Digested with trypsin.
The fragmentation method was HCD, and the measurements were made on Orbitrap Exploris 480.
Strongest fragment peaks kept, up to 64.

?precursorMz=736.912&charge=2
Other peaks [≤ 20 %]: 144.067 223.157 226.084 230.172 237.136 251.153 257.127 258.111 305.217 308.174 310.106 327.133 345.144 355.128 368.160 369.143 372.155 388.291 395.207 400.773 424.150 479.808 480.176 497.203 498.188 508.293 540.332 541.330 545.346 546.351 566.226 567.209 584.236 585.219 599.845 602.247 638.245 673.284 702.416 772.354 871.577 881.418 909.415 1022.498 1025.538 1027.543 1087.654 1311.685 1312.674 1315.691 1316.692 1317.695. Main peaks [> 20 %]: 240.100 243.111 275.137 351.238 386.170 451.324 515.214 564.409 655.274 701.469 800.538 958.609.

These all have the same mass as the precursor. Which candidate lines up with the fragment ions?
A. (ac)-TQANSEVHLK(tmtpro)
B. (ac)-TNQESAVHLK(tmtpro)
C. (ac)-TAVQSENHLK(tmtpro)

Answer: B

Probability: 0.99
Peak assignments:
b1 144.067
int. HL-CO 223.157
int. VH 237.136
b2-H2O 240.100
int. NQ 243.111
int. HL 251.153
b2 258.111
whole tag 305.217
int. AVH 308.174
int. QES-H2O 327.133
int. QES 345.144
b3-H2O 368.160
b3-NH3 369.143
int. NQE 372.155
b3 386.170
int. SAVH 395.207
y1 451.324
y6 2+ 479.808
b4-H2O 497.203
b4-NH3 498.188
b4 515.214
y2 564.409
b5-H2O 584.236
b5-NH3 585.219
y8-NH3 2+ 599.845
b5 602.247
b6-H2O 655.274
b6 673.284
y3 701.469
b7 772.354
y4 800.538
y5 871.577
a8 881.418
b8 909.415
y6 958.609
b9 1022.498
y7 1087.654